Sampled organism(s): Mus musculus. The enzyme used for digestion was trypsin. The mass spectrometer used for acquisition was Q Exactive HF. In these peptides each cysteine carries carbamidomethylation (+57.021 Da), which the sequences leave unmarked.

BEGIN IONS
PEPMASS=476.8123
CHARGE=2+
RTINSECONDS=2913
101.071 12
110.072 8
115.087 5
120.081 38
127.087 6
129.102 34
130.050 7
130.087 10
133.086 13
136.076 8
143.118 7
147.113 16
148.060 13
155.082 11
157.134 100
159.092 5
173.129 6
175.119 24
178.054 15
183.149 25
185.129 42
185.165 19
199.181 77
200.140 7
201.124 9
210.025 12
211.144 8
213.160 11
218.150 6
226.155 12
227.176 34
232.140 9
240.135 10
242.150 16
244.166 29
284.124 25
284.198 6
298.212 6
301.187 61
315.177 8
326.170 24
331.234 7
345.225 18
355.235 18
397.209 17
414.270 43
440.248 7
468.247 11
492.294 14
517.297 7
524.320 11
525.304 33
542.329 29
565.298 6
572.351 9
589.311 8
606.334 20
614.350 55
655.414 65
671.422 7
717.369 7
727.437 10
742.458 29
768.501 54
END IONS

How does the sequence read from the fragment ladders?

A precursor at m/z 476.8123 with charge 2+ means a neutral mass of 951.610 Da.

We read the y series from the C-terminus, starting from water plus a proton (19.018):
y1 147.113: +128.095 = K
y2 244.166: +97.053 = P
y3 301.187: +57.021 = G
y4 414.270: +113.083 = L/I
y5 542.329: +128.059 = Q
y6 655.414: +113.085 = L/I
y7 768.501: +113.087 = L/I
Beyond the last y ion, up to the whole peptide (MH+): 184.12 = tentatively A + L/I, order unknown

b ions, from the N-terminus, starting at a proton (1.007):
b2 185.129: +184.122 = tentatively A + L/I, order unknown
b3 298.212: +113.083 = L/I

That gives [184.122]LLQLGPK; these steps do not settle the rest. Leu and Ile weigh the same, so both are written L.

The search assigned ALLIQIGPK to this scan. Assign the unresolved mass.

184.122 = AL (calculated 184.121)
The whole peptide comes to 951.612 Da, against 951.610 measured.

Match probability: 99%
Ions assigned:
101.071 imm Q
129.102 y1-H2O
130.087 y1-NH3
147.113 y1
157.134 a2
185.129 b2
226.155 y2-H2O
244.166 y2
298.212 b3
301.187 y3
355.235 int(LIQ)
414.270 y4
525.304 y5-NH3
542.329 y5
655.414 y6
768.501 y7